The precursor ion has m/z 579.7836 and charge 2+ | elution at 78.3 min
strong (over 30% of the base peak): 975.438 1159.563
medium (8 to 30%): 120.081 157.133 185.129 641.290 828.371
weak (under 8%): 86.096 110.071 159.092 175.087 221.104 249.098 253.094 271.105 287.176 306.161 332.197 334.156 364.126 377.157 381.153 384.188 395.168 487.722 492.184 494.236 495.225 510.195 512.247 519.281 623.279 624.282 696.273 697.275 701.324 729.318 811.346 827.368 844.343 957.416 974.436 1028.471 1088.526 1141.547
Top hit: ALFWEQHDL
Estimated probability: 99%
Modifications: none
Matched intensity: 31%
Bond coverage: 5 of 8
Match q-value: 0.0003
Protein's organism: Homo sapiens
Order taken from the database: A1-L2, H7-L9
Identified fragments:
- 120.081: immonium F
- 157.133: a2
- 185.129: b2
- 641.290: y5
- 86.096: immonium L/I
- 384.188: y3
- 827.368: y6
- 110.071: immonium H
- 159.092: immonium W
- 974.436: y7
- 332.197: b3
- 495.225: y4-17
- 512.247: y4
- 487.722: y7^2
- 623.279: y5-18
- 957.416: y7-17
- 510.195: EQHD internal
- 395.168: EQH internal
- 377.157: EQH-18 internal
- 381.153: QHD internal
- 494.236: y4-18

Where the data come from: Organism: Homo sapiens. The study characterises the HLA class I immunopeptidome of an Ewing sarcoma cell line expressing HLA-A*02:01 to find presented epitopes of the tumour-associated antigen LOXHD1. Cells were analysed before and after interferon gamma exposure, and the eluted peptides were fractionated into pools before LC-MS. Data were acquired on peptides that had not been treated with a protease. The instrument used was Orbitrap Fusion.